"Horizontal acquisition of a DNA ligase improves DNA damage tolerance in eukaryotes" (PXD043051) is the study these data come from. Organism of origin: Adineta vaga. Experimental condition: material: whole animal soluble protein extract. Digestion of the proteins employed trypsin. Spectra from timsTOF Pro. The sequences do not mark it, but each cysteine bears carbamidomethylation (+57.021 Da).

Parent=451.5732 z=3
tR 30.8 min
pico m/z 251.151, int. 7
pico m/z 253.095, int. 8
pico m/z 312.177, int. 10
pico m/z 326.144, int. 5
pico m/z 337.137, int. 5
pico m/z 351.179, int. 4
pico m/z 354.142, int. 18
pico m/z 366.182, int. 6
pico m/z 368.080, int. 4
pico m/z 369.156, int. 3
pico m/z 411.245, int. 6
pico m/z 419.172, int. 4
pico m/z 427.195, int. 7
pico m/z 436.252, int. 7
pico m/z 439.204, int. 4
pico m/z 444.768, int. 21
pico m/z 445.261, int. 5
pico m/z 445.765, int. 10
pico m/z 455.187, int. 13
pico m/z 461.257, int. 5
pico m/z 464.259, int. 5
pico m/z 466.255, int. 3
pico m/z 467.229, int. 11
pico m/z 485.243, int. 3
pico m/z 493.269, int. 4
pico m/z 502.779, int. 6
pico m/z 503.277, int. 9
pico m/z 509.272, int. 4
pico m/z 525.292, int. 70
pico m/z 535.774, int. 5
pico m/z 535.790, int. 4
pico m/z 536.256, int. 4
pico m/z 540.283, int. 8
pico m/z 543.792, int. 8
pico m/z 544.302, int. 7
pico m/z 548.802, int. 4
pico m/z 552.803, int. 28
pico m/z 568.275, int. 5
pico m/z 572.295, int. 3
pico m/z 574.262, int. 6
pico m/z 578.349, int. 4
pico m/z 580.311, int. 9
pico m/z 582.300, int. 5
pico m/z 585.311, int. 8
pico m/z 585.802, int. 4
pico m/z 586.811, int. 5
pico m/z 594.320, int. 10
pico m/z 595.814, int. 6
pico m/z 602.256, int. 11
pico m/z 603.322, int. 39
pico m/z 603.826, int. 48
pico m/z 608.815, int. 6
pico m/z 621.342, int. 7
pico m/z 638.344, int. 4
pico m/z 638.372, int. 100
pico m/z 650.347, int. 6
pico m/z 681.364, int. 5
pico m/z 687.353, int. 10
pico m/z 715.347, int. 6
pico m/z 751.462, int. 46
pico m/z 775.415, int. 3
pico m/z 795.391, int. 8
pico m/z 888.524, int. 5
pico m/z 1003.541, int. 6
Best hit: FTTDHLLNVHR, probability 99%
Modifications: none; Formula: C60H93N19O17; Explained intensity: 71%; Backbone bonds with an ion: 9 of 10; Neutral mass: 1351.698 Da; Stretches of unproven order: H10-R11
Annotation:
internal HL: 251.151
internal DH: 253.095
y2: 312.177
internal NVH: 351.179
internal TDH: 354.142
y3: 411.245
y7-NH3 2+: 436.252
y7 2+: 444.768
internal TTDH: 455.187
internal LNVH: 464.259
internal TDHL: 467.229
y8-H2O 2+: 493.269
y4: 525.292
y9-H2O 2+: 543.792
y9 2+: 552.803
a5: 574.262
y10-H2O 2+: 594.320
b5: 602.256
y10 2+: 603.322
y10 2+ isotope: 603.826
y5-NH3: 621.342
y5: 638.372
b6: 715.347
y6: 751.462
y7: 888.524
y8: 1003.541